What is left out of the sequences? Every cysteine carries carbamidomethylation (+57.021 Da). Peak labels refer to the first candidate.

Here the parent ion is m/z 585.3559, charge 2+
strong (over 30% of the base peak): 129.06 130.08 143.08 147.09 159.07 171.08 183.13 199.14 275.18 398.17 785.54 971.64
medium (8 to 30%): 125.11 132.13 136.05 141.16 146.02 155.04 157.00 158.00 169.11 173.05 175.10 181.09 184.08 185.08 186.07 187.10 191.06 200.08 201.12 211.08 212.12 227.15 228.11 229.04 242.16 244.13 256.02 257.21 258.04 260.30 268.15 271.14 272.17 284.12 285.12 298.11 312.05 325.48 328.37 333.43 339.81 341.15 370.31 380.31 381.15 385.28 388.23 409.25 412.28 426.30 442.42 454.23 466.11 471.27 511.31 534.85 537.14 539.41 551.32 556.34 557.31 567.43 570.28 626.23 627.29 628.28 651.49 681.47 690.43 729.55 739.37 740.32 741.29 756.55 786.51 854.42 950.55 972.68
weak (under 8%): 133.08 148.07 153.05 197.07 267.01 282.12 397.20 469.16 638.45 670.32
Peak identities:
129.06  y1-18
147.09  y1
159.07  immonium W
171.08  a2
181.09  b2-18
199.14  b2
275.18  y2
370.31  y3-18
385.28  b3
388.23  y3
534.85  y9^2
785.54  y7
786.51  y7+i
971.64  y8
972.68  y8+i
Best candidate: TPWGINIIKK [confident]
Modifications: none
Formula: C56H92N14O13
Calculated mass: 1168.6968 Da
Cleavages seen: 6 of 9
Source protein: Rho GTPase activating protein 23 (Arhgap23, F1M2D4)
Protein positions: 912-921
Observed mass: 1168.697 Da
Residues the ladder does not order: G4-I7

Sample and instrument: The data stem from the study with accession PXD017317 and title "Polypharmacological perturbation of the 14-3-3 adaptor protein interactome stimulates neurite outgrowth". Sample organism: Rattus norvegicus. Digested with trypsin. These spectra were measured on Orbitrap Fusion. Fragment tolerance: 0.5 m/z.